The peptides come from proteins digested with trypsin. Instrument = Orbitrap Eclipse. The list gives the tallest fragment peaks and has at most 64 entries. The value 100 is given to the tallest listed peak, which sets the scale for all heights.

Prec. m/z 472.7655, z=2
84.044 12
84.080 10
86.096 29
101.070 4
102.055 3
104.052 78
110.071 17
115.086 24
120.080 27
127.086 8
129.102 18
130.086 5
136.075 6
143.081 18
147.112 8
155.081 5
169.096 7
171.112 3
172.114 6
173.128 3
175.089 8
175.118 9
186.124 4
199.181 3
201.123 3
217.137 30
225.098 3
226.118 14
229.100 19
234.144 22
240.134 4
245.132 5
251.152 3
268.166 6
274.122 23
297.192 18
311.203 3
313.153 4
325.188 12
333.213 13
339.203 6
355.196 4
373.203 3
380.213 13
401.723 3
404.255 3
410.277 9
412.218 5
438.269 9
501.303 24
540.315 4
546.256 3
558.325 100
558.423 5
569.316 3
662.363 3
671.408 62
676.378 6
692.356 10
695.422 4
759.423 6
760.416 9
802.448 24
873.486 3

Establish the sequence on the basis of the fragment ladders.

The precursor m/z of 472.7655 at charge 2+ translates to a neutral mass of 943.516 Da.

y series, C-terminal end first, starting from the mass of water plus a proton (19.018):
y1 147.112: +128.094 = K
y2 234.144: +87.032 = S
y3 333.213: +99.069 = V
y5 501.303: +168.090 = tentatively A + P, order unknown
y6 558.325: +57.022 = G
y7 671.408: +113.083 = L/I
y8 802.448: +131.040 = M
y9 873.486: +71.038 = A
Between the last y ion and the whole peptide (MH+): 71.04 = A

b-ion ladder, read starting at the N-terminus, from a single proton (1.007):
b2 143.081: +142.074 = a gap consistent with A + A
b3 274.122: +131.041 = M

What the steps support is AAMLG{168.090}VSK; they leave the rest open. Any L could be I.

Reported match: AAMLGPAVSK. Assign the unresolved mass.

PA accounts for the 168.090 gap (calc. 168.090).
Calculated mass 943.516 Da; observed 943.516 Da.

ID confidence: confident
Assigned peaks:
* 84.080 = immonium K-NH3
* 86.096 = immonium L/I
* 104.052 = immonium M
* 115.086 = a2
* 127.086 = int. GP-CO
* 129.102 = y1-H2O
* 130.086 = y1-NH3
* 143.081 = b2
* 147.112 = y1
* 155.081 = int. GP
* 169.096 = int. PA
* 171.112 = int. LG
* 217.137 = int. ML-CO
* 226.118 = int. GPA
* 234.144 = y2
* 245.132 = int. ML
* 251.152 = y5++
* 268.166 = int. LGP
* 274.122 = b3
* 325.188 = int. GPAV
* 333.213 = y3
* 339.203 = int. LGPA
* 355.196 = int. PAVS
* 401.723 = y8++
* 501.303 = y5
* 540.315 = y6-H2O
* 558.325 = y6
* 671.408 = y7
* 802.448 = y8
* 873.486 = y9